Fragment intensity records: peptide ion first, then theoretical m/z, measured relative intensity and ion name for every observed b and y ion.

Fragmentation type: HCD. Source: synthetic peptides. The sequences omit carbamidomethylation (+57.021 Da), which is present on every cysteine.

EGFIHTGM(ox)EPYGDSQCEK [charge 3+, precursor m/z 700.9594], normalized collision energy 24
147.113 6 y1
276.155 4 y2
412.166 6 y7++
436.186 15 y3
509.719 11 b9++
542.224 100 y9++
558.245 20 b10++
564.245 6 y4
639.777 6 b11++
651.277 12 y5
766.304 14 y6
823.325 82 y7
889.387 7 b8
986.388 31 y8
1018.430 40 b9
1083.441 35 y9
1212.484 6 y10

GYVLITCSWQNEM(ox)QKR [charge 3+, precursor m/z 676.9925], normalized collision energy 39
175.119 34 y1
221.092 100 b2
303.214 11 y2
320.160 52 b3
431.272 10 y3
433.245 7 b4
475.230 2 y7++
568.269 3 y8++
578.308 8 y4
611.785 4 y9++
691.801 6 y10++
707.350 6 y5
742.324 7 y11++
798.867 2 y12++
821.393 20 y6
949.452 17 y7
1135.531 7 y8
1222.563 8 y9
1382.594 3 y10
1483.642 3 y11

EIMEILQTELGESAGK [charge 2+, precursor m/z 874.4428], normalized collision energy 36
147.113 32 y1
204.134 35 y2
243.134 100 b2
275.171 20 y3
362.203 55 y4
374.174 70 b3
491.246 19 y5
503.217 48 b4
548.267 67 y6
616.301 14 b5
661.352 47 y7
790.394 22 y8
891.442 50 y9
1019.500 26 y10
1132.584 38 y11
1245.668 16 y12

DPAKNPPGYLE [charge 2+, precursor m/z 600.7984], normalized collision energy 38
148.060 100 y1
213.087 46 b2
261.145 85 y2
284.124 41 b3
312.161 5 b6++
389.198 10 b8++
412.219 27 b4
424.208 2 y3
470.730 3 b9++
526.262 44 b5
527.272 8 b10++
578.282 22 y5
623.315 13 b6
675.335 87 y6
777.389 41 b8
917.473 6 y8
940.452 46 b9
988.510 4 y9
1053.536 3 b10

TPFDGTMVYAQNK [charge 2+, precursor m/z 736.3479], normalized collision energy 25
147.113 22 y1
199.108 19 b2
261.156 78 y2
346.176 17 b3
389.214 11 y3
460.251 24 y4
461.203 29 b4
518.225 10 b5
619.272 12 b6
623.315 42 y5
637.298 16 y11++
685.824 100 y12++
722.383 26 y6
750.313 4 b7
849.381 16 b8
853.424 25 y7
954.471 13 y8
1011.493 37 y9
1126.520 45 y10
1273.588 41 y11
1370.641 4 y12

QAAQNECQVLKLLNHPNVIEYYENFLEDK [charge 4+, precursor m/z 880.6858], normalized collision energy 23
136.074 88 Y immonium
147.113 16 y1
200.103 56 b2
262.140 27 y2
271.140 38 b3
391.182 14 y3
504.266 17 y4
529.245 19 y8++
610.777 15 y9++
651.335 13 y5
686.690 9 b18+++
724.385 6 b19+++
731.840 5 y11++
765.378 48 y6
767.399 13 b20+++
793.406 10 y19+++
831.100 6 y20+++
874.449 30 b15++
886.923 53 y14++
894.420 69 y7
906.809 5 y22+++
919.122 4 b23+++
955.452 4 y15++
960.153 25 y23+++
1003.167 29 y24+++
1041.182 100 y25+++
1057.484 50 y8
1069.016 12 y17++
1083.868 35 y26+++
1107.547 56 y27+++
1125.557 18 y18++
1131.226 9 y28+++
1150.594 11 b20++
1189.605 22 y19++
1220.547 39 y9
1246.147 11 y20++
1270.621 4 b11
1349.590 45 y10
1462.674 11 y11
1561.742 10 y12

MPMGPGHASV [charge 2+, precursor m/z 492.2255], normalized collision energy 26
118.086 3 y1
205.118 10 y2
229.101 13 b2
276.155 2 y3
284.148 1 y6++
354.651 14 b7++
360.141 12 b3
378.179 5 y8++
390.170 12 b8++
413.214 2 y4
417.162 6 b4
426.705 100 y9++
433.686 17 b9++
470.236 2 y5
567.289 15 y6
571.237 2 b6
624.310 34 y7
708.296 9 b7
755.350 31 y8
779.333 6 b8
852.403 37 y9

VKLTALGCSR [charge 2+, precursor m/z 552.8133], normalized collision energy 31
175.119 9 y1
228.171 27 b2
341.255 11 b3
479.203 18 y4
503.279 27 y9++
592.287 16 y5
626.424 2 b6
663.324 24 y6
764.372 62 y7
877.456 100 y8